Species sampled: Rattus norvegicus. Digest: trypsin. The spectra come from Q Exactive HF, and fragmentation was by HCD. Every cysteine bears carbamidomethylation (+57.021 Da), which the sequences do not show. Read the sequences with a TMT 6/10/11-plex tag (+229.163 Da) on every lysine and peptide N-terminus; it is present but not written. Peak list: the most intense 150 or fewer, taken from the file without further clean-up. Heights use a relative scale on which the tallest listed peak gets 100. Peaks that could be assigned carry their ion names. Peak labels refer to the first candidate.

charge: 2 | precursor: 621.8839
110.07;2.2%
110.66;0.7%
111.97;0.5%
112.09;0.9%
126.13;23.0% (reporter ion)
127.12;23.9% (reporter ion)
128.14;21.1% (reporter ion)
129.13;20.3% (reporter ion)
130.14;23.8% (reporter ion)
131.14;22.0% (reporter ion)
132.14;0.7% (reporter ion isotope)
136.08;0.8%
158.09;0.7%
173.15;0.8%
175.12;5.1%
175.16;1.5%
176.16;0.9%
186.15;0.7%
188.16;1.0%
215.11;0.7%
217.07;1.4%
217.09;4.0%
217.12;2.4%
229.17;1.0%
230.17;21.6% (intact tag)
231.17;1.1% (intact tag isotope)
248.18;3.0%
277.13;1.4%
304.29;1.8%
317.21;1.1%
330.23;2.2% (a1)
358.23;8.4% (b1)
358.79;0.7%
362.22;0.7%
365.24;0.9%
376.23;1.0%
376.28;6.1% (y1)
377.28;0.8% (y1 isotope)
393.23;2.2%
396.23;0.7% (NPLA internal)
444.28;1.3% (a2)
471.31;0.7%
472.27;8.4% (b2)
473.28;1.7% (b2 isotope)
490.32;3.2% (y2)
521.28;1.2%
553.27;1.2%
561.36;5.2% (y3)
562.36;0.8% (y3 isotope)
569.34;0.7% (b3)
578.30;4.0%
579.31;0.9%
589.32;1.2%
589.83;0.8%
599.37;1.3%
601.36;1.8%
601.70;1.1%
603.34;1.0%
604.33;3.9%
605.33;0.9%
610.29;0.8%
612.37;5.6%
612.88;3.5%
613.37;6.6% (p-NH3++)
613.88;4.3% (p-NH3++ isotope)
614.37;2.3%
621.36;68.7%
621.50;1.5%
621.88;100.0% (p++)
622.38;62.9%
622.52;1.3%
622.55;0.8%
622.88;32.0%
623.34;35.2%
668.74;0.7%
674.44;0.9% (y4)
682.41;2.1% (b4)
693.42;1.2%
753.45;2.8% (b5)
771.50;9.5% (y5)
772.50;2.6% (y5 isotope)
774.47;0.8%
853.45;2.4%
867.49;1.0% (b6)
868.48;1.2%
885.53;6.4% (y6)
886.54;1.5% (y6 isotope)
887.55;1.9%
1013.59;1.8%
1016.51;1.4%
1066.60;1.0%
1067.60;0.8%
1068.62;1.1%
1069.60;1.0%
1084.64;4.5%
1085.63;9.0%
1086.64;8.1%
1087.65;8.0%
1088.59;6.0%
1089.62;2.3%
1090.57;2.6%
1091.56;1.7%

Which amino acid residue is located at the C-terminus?
K (lysine).

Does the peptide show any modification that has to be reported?
None to report.

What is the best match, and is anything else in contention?
- QNPLANK	confident